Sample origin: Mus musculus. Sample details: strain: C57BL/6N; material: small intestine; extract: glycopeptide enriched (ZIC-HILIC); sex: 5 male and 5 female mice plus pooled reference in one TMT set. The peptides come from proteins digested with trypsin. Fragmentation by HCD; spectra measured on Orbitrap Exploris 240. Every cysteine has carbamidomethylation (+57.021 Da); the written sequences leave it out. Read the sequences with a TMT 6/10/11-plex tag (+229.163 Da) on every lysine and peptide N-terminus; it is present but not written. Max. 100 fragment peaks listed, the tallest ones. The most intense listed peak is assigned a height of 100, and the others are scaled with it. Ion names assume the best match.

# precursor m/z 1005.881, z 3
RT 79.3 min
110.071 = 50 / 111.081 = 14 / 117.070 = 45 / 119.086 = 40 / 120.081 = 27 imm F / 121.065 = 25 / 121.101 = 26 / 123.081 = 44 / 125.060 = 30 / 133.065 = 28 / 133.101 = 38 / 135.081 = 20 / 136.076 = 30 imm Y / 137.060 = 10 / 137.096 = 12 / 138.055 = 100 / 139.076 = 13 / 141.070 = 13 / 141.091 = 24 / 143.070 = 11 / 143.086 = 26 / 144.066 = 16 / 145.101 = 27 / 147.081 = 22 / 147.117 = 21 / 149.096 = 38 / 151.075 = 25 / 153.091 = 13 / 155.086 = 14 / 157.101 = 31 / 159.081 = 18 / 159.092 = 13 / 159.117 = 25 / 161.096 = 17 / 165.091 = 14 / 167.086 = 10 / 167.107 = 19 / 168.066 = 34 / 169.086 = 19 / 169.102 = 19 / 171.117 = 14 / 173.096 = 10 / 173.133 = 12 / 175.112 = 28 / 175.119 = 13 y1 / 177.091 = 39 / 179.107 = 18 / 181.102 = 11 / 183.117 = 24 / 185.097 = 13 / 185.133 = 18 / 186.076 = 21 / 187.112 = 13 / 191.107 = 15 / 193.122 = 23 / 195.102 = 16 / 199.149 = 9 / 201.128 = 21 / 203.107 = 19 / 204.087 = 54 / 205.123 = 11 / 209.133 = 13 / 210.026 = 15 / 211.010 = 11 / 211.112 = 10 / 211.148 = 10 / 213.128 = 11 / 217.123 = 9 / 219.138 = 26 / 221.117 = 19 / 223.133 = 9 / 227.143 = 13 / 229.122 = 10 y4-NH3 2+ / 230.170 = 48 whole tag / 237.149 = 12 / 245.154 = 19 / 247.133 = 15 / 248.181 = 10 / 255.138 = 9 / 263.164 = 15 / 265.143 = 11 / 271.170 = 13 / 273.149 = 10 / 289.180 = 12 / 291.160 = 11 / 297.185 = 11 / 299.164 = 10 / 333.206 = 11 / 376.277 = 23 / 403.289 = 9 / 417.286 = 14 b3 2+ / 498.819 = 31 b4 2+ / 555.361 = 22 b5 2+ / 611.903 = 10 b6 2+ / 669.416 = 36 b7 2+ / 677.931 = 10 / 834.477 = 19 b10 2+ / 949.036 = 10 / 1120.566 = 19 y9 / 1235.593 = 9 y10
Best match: KFVYLLDQSDLDFQEELEVAR
Confidence in the match: 0.90
Calculated mass: 3014.6006 Da
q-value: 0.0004
From protein: Ras GTPase-activating-like protein IQGAP2 (Iqgap2, Q3UQ44)
Position in protein: 786-806
Organism: Mus musculus
Neutral mass: 3014.621 Da
Residues the ladder does not order: K1-V3, Q8-D10, F13-A20